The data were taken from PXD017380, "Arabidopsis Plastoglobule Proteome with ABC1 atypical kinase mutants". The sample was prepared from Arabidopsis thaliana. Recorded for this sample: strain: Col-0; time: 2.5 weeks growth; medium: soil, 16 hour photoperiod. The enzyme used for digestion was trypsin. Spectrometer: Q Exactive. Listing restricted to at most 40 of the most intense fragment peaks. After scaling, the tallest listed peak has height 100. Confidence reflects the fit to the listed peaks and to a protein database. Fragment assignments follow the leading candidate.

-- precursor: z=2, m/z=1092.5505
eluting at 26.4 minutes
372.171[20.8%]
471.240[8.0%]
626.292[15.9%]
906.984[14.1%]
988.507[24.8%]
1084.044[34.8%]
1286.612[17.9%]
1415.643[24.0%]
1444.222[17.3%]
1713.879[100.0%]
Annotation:
372.171: b3
471.240: b4
626.292: y5
906.984: y16++
988.507: y17++
1084.044: precursor-NH3++
1286.612: y11
1415.643: y12
1713.879: y15
Proposed peptides:
- AHYVGKLENGKVFDSSYNR	90%
Mods: none | Calculated mass: 2183.0760 Da | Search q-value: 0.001 | Observed mass: 2183.086 Da | Residues the ladder does not order: A1-H2, G5-L7, N9-D14, S15-R19